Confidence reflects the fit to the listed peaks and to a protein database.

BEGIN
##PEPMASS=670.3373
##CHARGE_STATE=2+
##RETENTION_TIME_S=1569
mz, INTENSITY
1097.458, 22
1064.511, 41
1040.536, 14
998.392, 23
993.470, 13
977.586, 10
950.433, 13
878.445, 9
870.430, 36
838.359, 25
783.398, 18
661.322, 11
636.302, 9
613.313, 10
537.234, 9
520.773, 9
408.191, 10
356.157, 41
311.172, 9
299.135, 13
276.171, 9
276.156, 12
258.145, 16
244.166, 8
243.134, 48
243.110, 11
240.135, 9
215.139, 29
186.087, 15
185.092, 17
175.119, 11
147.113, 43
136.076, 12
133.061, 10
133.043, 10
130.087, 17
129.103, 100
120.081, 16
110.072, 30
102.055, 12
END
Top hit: FKAN(+0.98)SDVLSTEK
Confidence in the match: 85%
Not ruled out: -
Formula: C58H94N14O22
Error: -5.0 ppm
Share of listed intensity explained: 32%
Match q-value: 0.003
Protein: Rootletin-like isoform X1 (LOC116290534, A0A6P8HCS5)
Order not shown by the fragments: F1-K2, S5-T10
Peak annotations: y_1 at 147.113, y_2 at 276.156, y_8 at 878.445, y_9 at 993.470, b_2 at 276.171, y_1-H2O at 129.103, y_1-NH3 at 130.087, y_2-H2O at 258.145, immonium E at 102.055, immonium F at 120.081

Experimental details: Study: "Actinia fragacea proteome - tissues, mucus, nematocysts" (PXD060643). Biological source: Actinia fragacea. Proteome survey of the sea anemone Actinia fragacea, comparing the venomous nematocyst extract with four tissues (acrorhagi, tentacles, mesenteric filaments, column) and mucus secretion. Nematocysts were isolated from pooled tentacles of specimen batches, and tissues and mucus were dissected from three specimens, to catalogue toxins, antimicrobial peptides and other bioactive proteins. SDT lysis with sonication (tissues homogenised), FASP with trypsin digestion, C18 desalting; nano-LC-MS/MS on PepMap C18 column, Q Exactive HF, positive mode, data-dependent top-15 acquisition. Sample conditions: extract: SDT buffer protein extract, trypsin digest. Digestion was done with trypsin. Fragmentation was carried out by HCD, with Q Exactive HF as the instrument.